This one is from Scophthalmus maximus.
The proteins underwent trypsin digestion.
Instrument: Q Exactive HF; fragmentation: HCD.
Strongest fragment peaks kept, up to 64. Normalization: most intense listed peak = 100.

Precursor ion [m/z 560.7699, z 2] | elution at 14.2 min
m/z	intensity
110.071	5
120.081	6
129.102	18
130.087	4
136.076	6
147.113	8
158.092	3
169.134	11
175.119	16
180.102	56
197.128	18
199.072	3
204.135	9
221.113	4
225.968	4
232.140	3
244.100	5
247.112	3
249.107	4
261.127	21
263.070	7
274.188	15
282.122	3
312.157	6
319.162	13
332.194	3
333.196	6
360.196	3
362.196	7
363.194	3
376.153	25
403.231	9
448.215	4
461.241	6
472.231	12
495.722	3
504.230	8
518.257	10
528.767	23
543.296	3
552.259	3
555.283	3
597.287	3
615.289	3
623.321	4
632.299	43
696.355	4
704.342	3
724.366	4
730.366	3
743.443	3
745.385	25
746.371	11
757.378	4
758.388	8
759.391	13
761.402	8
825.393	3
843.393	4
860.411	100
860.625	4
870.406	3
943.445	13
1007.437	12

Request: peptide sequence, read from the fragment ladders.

From precursor m/z 560.7699 and charge 2+, the neutral mass comes to 1119.525 Da.

With water plus a proton (19.018) as the starting point, the y ladder from the C-terminus reads:
y1 175.119: +156.101 = R
y2 274.188: +99.069 = V
y3 403.231: +129.043 = E
y4 518.257: +115.026 = D
y5 632.299: +114.042 = N
y6 745.385: +113.086 = L/I
y7 860.411: +115.026 = D
y8 1007.437: +147.026 = M(+15.99)
Mass difference, last y ion to MH+: 113.10 = L/I

b series | from N-terminus | start H+ (1.007):
b2 261.127: +260.120 = a mass that would fit L/I + M(+15.99), or P + Y
b3 376.153: +115.026 = D

So the match is LM(ox)DINDEVR, and its mass works out to 1119.523 Da. Caveat: nothing in these steps tells L from I.

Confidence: 0.99
Peak annotations:
175.119,y1
274.188,y2
403.231,y3
518.257,y4
632.299,y5
745.385,y6
860.411,y7
1007.437,y8
504.230,y8 2+
261.127,b2
376.153,b3
158.092,y1-NH3
843.393,y7-NH3
943.445,y8-CH4SO
472.231,y8-CH4SO 2+
197.128,b2-CH4SO
312.157,b3-CH4SO
528.767,p-CH4SO 2+
552.259,p-NH3 2+
263.070,internal M(ox)D